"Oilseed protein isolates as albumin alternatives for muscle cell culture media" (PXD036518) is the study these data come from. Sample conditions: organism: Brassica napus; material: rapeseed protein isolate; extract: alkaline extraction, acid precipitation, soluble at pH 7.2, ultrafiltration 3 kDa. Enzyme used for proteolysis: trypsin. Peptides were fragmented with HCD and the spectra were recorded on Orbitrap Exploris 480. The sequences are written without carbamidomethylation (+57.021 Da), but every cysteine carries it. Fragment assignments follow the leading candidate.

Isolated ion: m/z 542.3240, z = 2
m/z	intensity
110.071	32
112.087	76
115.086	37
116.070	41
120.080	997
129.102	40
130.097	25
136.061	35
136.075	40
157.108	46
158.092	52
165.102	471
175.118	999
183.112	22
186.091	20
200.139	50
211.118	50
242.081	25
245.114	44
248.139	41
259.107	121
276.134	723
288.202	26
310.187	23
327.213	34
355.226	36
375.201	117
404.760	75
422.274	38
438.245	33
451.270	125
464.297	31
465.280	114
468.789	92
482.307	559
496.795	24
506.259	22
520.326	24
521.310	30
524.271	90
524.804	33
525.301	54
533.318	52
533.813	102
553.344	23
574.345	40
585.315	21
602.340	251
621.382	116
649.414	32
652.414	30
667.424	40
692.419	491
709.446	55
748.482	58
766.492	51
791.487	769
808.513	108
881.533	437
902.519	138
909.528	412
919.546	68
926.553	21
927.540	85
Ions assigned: 175.118 y1 | 288.202 y2 | 482.307 y4 | 709.446 y6 | 355.226 y6(2+) | 808.513 y7 | 404.760 y7(2+) | 468.789 y8(2+) | 276.134 b2 | 375.201 b3 | 602.340 b5 | 909.528 b8 | 157.108 y1-18 | 158.092 y1-17 | 464.297 y4-18 | 465.280 y4-17 | 621.382 y5-17 | 692.419 y6-17 | 791.487 y7-17 | 919.546 y8-17 | 259.107 b2-17 | 585.315 b5-17 | 248.139 a2 | 574.345 a5 | 881.533 a8 | 533.318 precursor-18(2+) | 533.813 precursor-17(2+) | 327.213 internal-VAR | 112.087 immonium R-17 | 120.080 immonium F
Peptide candidates: {"FQVARPPIR": 0.50, "FQVARPPLR": 0.50}
Mass alone cannot separate the I and L versions.
Measured neutral mass: 1082.633 Da